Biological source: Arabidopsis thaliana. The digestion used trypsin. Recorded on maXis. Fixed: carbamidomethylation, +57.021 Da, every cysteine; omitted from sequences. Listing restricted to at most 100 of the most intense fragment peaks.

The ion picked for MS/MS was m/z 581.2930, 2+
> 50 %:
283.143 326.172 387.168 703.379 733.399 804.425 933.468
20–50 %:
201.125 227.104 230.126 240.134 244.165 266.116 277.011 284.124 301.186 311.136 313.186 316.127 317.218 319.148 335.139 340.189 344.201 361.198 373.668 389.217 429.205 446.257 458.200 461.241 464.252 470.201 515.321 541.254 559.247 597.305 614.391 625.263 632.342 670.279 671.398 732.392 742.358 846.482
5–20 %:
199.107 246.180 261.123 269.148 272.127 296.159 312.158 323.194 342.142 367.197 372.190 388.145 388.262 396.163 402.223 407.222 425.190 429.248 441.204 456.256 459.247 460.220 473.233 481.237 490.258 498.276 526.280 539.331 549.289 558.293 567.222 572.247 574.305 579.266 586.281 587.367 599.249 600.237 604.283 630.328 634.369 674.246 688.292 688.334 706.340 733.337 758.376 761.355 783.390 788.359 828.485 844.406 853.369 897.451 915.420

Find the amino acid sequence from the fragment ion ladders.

The precursor m/z of 581.2930 at charge 2+ translates to a neutral mass of 1160.571 Da.

y ladder as read from the C-terminus, with water plus a proton (19.018) as the base:
y2 246.180: +227.162 = a gap consistent with K + V
y3 317.218: +71.038 = A
y4 446.257: +129.039 = E
y5 632.342: +186.085 = W
y6 703.379: +71.037 = A
y7 804.425: +101.046 = T
y8 933.468: +129.043 = E
MH+ minus the last y ion: 228.11 = a gap consistent with D + L/I, or E + V, or M + P

Together the steps give <228.11>ETAWEA<227.162>, with each open stretch written as its mass.

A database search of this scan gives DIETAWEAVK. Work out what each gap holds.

The gap of 228.11 is DI, calculated 228.111.
The gap of 227.162 is VK, calculated 227.163.
Its calculated mass is 1160.571 Da, and the precursor gives 1160.571.

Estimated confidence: high
Peaks accounted for: 201.125 a2+, 246.180 y2+, 317.218 y3+, 441.204 b4-H2O+, 446.257 y4+, 632.342 y5+, 703.379 y6+, 804.425 y7+, 933.468 y8+